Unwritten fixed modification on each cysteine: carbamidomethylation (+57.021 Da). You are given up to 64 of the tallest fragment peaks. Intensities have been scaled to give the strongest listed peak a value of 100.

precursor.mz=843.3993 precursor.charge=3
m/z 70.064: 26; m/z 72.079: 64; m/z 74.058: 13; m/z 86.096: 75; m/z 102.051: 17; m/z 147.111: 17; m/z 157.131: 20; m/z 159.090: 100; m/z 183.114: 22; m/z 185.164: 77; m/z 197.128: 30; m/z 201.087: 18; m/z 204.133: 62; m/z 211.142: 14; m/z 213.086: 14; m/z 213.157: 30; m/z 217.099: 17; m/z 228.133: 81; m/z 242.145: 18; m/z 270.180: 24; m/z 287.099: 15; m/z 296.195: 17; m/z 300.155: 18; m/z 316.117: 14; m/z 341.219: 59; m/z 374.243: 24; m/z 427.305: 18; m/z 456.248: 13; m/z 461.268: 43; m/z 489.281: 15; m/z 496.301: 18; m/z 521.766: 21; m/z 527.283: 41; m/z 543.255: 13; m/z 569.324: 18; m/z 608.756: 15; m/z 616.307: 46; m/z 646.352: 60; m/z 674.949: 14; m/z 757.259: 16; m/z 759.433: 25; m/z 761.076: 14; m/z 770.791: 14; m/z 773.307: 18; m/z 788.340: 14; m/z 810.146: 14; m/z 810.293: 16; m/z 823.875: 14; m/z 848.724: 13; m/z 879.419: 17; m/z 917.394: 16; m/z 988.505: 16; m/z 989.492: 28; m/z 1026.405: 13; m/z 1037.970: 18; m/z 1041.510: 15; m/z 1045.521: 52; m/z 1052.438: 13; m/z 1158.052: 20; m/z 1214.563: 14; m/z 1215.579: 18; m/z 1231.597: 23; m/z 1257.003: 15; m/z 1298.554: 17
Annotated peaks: 147.11 -> y1+ +K, 204.13 -> y2+ +G, 374.24 -> y4+ +GL, 461.27 -> y5+ +S, 646.35 -> y7+ +GQ, 759.43 -> y8+ +I, 988.51 -> y10+ +ND, 1045.52 -> y11+ +G, 1231.60 -> y12+ +W, 616.31 -> y12++, 228.13 -> b2+ +LN, 341.22 -> b3+ +I, 527.28 -> b5+ +AD, 1214.56 -> y12-NH3+, 287.10 -> internal GND, 300.16 -> internal IAD, 74.06 -> Imm-T, 86.10 -> Imm-L/I, 159.09 -> Imm-W
Rank 1: LNIADFDDYTEWGNDIGQSGLGK [90%]
Modifications: none | Monoisotopic mass: 2527.1503 Da | Bonds covered: 12 of 22

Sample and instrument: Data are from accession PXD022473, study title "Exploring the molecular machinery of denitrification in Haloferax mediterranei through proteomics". Biological source: Haloferax mediterranei ATCC 33500. Experimental condition: strain: R-4 (ATCC 33500); material: membrane fraction (detergent micelles); genotype: wild type; treatment: anaerobic with 50 mM nitrate (denitrifying); time: 6 days anaerobic incubation; medium: 20% salt water with 0.5% yeast extract; extract: Triton X-100 solubilised membrane proteins; method: reversed-phase peptide LC, positive ESI QTOF, Auto MS/MS. Digestion was done with trypsin. The fragmentation method was CID.